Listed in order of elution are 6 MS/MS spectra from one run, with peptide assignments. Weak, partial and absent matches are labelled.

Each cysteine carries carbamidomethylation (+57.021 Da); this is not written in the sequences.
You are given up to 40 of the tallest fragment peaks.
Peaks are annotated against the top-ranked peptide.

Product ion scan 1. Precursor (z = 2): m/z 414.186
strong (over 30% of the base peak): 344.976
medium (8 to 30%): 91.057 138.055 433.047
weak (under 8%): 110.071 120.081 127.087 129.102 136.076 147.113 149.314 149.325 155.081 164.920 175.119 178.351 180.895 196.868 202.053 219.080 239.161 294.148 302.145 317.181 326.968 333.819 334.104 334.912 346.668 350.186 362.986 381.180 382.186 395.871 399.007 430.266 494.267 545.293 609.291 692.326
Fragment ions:
m/z 147.11: y1 +K
m/z 294.15: y2 +M[Oxidation]
m/z 381.18: y3 +S
m/z 494.27: y4 +L
m/z 609.29: y5 +D
m/z 219.08: b2 +AM[Oxidation]
m/z 334.10: b3 +D
m/z 129.10: y1-18
m/z 317.18: y3-64
m/z 430.27: y4-64
m/z 545.29: y5-64
m/z 692.33: y6-64
m/z 155.08: b2-64
m/z 382.19: precursor-64^2
Proposed peptides:
1. AM[Oxidation]DLSM[Oxidation]K: 90%
Chemical formula: C32H58N8O13S2
Measured neutral mass: 826.357 Da
Order not fixed by the main ion series: A1-M2

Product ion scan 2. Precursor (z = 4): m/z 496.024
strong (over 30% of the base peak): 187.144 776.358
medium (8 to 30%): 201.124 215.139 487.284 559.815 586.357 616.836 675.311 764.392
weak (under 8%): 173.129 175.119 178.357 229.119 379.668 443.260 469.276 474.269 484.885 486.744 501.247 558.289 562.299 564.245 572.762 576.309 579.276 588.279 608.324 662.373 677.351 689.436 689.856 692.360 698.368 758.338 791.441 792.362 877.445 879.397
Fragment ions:
m/z 689.44: y6
m/z 559.82: y10^2
m/z 616.84: y11^2 +N
m/z 698.37: y12^2 +Y
m/z 487.28: b5
m/z 586.36: b6 +V
m/z 608.32: y11-17^2
m/z 689.86: y12-17^2
m/z 469.28: b5-18
Proposed peptides:
1. KAVSTVYNGEDKPGFLKK: 90%
Chemical formula: C90H145N23O27
Measured neutral mass: 1980.067 Da
Order not fixed by the main ion series: K1-T5, G9-K12, P13-K18
Likely co-fragmented peptide: TITSSYYR (2+), giving y1 175.12, b2 215.14, y3 501.25, y4 588.28, y5 675.31, y6 776.36

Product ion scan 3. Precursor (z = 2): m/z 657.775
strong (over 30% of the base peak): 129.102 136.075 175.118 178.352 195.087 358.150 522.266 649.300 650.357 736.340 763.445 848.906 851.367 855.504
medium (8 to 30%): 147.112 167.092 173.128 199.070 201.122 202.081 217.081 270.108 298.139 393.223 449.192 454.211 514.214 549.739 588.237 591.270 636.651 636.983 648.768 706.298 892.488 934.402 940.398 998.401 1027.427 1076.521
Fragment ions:
m/z 147.11: y1 +K
m/z 454.21: y3 +CF
m/z 591.27: y4 +H
m/z 706.30: y5 +D
m/z 940.40: y7 +SF
m/z 1027.43: y8 +S
m/z 514.21: y8^2
m/z 549.74: y9^2 +A
m/z 217.08: b2 +ES
m/z 129.10: y1-18
m/z 199.07: b2-18
m/z 270.11: b3-18
m/z 648.77: precursor-18^2
Proposed peptides:
1. ESASSFDHCFK: 99%
Chemical formula: C56H79N15O20S
Measured neutral mass: 1313.535 Da
Order not fixed by the main ion series: E1-S2, S5-F6, C9-F10

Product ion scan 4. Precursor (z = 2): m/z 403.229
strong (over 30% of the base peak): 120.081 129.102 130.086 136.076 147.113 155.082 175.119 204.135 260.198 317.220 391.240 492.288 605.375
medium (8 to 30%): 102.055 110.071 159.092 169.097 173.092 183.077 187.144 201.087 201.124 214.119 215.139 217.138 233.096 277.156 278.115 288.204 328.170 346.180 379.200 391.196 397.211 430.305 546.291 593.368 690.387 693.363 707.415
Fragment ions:
m/z 147.11: y1 +K
m/z 260.20: y2 +L
m/z 391.24: y3 +M
m/z 492.29: y4 +T
m/z 605.38: y5 +L
m/z 201.09: b2 +EA
m/z 129.10: y1-18
m/z 130.09: y1-17
m/z 183.08: b2-18
m/z 397.21: b4-18
m/z 102.06: a1
m/z 173.09: a2
m/z 328.17: int(LTM-18)
m/z 346.18: int(LTM)
Proposed peptides:
1. EALTMLK: 98%
Chemical formula: C35H64N8O11S
Measured neutral mass: 804.443 Da
Order not fixed by the main ion series: E1-A2

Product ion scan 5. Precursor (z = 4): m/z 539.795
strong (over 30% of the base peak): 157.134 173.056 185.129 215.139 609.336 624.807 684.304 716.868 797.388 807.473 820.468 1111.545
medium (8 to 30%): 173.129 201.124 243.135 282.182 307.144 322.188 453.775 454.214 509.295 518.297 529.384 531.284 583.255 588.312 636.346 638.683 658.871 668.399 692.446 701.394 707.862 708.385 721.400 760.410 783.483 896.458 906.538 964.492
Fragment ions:
m/z 588.31: y5
m/z 701.39: y6 +I
m/z 638.68: y17^3
m/z 243.14: b2 +LE
m/z 215.14: a2
Proposed peptides:
1. LELADKVNVEESKINIGER: 60%
2. none of these: 40%
Measured neutral mass: 2155.151 Da
Likely co-fragmented peptide: AIALHSQVITEFCK (3+), giving b2 185.13, y2 307.14, y3 454.21, y4 583.26, y5 684.30, b7 721.40, y6 797.39, b8 820.47, y7 896.46, y9 1111.55

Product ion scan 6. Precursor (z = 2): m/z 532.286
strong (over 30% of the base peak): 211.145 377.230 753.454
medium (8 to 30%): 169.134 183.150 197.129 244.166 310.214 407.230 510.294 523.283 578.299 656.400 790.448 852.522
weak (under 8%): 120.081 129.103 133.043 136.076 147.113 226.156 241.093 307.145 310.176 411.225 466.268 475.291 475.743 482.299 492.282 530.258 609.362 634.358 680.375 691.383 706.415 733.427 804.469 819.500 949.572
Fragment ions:
m/z 147.11: y1 +K
m/z 307.15: y2 +C
m/z 578.30: y5 +SAL
m/z 691.38: y6 +L
m/z 804.47: y7 +I
m/z 129.10: y1-18
m/z 523.28: precursor-18^2
m/z 133.04: imm C(cam)
Proposed peptides:
1. QMILSALCK: 90%
Chemical formula: C45H82N12O13S2
Measured neutral mass: 1062.557 Da
Order not fixed by the main ion series: Q1-M2, S5-L7

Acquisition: Species sampled: Arabidopsis thaliana. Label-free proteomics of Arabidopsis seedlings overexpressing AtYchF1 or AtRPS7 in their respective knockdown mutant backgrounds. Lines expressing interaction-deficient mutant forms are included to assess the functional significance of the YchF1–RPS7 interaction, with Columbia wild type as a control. Total protein from 11-day-old whole seedlings, chloroform-methanol precipitation, urea lysis, DTT/iodoacetamide, overnight tryptic digestion, C18 desalting; label-free LC-MS/MS on an Orbitrap Fusion Lumos. The proteins had been digested by trypsin. Instrument = Orbitrap Fusion Lumos; fragmentation = HCD.